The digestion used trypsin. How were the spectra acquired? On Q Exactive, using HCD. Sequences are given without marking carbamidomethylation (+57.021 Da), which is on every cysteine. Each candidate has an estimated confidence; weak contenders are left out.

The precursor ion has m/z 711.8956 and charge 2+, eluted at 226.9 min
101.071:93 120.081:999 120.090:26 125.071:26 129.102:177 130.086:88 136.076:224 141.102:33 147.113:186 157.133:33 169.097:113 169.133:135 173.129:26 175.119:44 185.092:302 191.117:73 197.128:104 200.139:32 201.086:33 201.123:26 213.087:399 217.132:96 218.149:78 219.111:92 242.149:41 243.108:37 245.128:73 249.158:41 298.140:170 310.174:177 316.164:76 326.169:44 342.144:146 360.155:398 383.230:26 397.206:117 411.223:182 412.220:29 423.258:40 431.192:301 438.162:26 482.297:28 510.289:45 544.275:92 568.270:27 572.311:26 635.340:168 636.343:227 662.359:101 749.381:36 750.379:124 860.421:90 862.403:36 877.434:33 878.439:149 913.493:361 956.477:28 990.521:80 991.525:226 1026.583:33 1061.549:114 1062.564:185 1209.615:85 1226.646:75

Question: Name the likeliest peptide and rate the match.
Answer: VPAELPQLDLEAK - 98%

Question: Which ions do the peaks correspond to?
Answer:
imm(Q)	101.071
y(1)-H2O	129.102
y(1)-NH3	130.086
y(1)	147.113
a(2)	169.133
b(2)	197.128
y(2)-H2O	200.139
y(2)-NH3	201.123
y(2)	218.149
b(4)	397.206
a(5)	482.297
b(5)	510.289
y(12)++	662.359
y(8)	913.493
y(9)	1026.583
y(11)-NH3	1209.615
y(11)	1226.646
Likely interfering peptide: DPFALQNPDIYK (2+, m/z 710.86): b(2) 213.087, y(2) 310.174, b(3) 360.155, y(3) 423.258, b(4) 431.192, b(5) 544.275, y(5) 635.340, y(6) 749.381, y(7) 877.434, y(8) 990.521